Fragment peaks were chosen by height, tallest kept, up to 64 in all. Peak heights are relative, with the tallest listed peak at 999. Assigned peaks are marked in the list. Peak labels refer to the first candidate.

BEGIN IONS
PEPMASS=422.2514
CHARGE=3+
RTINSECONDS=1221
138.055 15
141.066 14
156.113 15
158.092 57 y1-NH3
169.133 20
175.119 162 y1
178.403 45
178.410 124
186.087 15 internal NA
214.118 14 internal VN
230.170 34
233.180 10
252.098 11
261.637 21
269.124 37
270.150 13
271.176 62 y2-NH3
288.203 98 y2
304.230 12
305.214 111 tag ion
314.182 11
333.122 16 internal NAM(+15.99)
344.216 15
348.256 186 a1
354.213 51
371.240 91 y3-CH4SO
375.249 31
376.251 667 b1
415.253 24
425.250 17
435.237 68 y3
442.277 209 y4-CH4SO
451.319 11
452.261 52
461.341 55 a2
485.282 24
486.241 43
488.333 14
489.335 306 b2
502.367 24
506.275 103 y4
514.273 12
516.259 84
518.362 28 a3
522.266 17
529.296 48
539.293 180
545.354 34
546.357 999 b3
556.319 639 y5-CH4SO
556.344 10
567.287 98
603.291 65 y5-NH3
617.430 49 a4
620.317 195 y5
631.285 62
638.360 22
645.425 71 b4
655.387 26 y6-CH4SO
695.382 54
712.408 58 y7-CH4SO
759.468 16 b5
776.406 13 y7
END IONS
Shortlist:
1. (+304.21)-ALGVNAM(+15.99)LR - 0.99
Modified residues: a TMTpro tag on the N-terminus and oxidation on M7; Calculated mass: 1263.7294 Da; Error: +2.4 ppm; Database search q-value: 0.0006; Protein: Cellular retinoic acid-binding protein 1 (CRABP1, P29762); Protein's organism: Homo sapiens; Neutral mass: 1263.732 Da

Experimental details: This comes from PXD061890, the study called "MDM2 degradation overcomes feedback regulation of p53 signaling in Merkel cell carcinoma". This sample is of Homo sapiens origin. Cleavage enzyme: trypsin. Tandem mass spectra were obtained on Orbitrap Fusion Lumos by means of HCD fragmentation.